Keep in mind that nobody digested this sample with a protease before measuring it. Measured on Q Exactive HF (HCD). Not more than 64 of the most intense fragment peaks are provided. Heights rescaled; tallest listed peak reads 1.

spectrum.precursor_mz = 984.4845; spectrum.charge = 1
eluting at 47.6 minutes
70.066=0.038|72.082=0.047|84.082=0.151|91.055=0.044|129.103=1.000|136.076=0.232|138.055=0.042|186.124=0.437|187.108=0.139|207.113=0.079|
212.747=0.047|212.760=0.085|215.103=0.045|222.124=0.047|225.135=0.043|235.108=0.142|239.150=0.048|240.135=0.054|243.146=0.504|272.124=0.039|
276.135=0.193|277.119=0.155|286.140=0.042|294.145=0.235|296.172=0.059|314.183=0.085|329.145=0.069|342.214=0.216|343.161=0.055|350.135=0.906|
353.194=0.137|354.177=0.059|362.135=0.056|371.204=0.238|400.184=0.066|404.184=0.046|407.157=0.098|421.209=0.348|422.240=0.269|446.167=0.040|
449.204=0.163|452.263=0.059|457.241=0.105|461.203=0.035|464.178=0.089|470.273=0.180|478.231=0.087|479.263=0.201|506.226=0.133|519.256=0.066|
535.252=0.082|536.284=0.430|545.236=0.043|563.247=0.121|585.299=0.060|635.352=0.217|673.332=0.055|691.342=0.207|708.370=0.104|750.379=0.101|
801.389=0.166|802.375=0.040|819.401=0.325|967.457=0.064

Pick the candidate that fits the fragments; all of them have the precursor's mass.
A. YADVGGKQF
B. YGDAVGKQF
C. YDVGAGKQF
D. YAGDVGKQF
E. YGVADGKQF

Answer: A (YADVGGKQF).

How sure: high
Assignments: 350.135 = b(3); 243.146 = internal-GGK; 186.124 = internal-GK; 536.284 = y(5); 421.209 = a(4); 819.401 = b(8); 422.240 = y(3); 371.204 = internal-GGKQ; 294.145 = y(2); 136.076 = immonium Y; 635.352 = y(6); 342.214 = internal-VGGK; 691.342 = b(7); 479.263 = y(4); 276.135 = y(2)-H2O; 801.389 = b(8)-H2O; 449.204 = b(4); 84.082 = immonium K-NH3; 235.108 = b(2); 187.108 = internal-DV-CO; 506.226 = b(5); 563.247 = b(6); 750.379 = y(7); 478.231 = a(5); 314.183 = internal-GKQ; 535.252 = a(6); 207.113 = a(2); 329.145 = internal-DVGG; 519.256 = y(5)-NH3; 967.457 = parent-NH3; 343.161 = internal-ADVG; 673.332 = b(7)-H2O; 72.082 = immonium V; 215.103 = internal-DV; 545.236 = b(6)-H2O; 286.140 = internal-ADV; 802.375 = b(8)-NH3; 272.124 = internal-DVG